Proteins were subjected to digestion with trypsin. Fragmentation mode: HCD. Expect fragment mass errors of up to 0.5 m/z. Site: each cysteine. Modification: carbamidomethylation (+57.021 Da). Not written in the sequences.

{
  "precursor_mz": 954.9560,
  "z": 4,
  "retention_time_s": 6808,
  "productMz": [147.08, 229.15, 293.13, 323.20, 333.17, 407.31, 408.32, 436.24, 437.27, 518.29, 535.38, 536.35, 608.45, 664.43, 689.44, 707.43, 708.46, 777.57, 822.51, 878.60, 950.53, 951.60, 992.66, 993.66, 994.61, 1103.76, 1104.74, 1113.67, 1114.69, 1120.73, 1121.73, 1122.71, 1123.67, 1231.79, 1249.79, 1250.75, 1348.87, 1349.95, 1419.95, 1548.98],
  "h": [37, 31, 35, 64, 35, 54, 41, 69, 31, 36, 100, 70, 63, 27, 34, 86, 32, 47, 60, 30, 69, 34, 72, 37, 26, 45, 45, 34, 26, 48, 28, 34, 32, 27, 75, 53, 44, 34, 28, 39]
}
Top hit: ATPPQIVN(+0.98)GDQYCGDYELFVEAVEQNTLQEFLK - 0.90
Theoretical neutral mass: 3815.7876 Da | Share of listed intensity explained: 57% | Backbone bonds with an ion: 15 of 32 | Neutral mass: 3815.795 Da
Marked peaks:
147.08,y1 +K
407.31,y3 +FL
664.43,y5 +QE
777.57,y6 +L
878.60,y7 +T
992.66,y8 +N
1120.73,y9 +Q
1249.79,y10 +E
1348.87,y11 +V
1419.95,y12 +A
1548.98,y13 +E
608.45,b6
707.43,b7 +V
822.51,b8 +N(+0.98)
1122.71,b11 +GDQ
1231.79,y10-18
950.53,parent-18(4+)
708.46,b7 13C
993.66,y8 13C
1121.73,y9 13C
1250.75,y10 13C
1349.95,y11 13C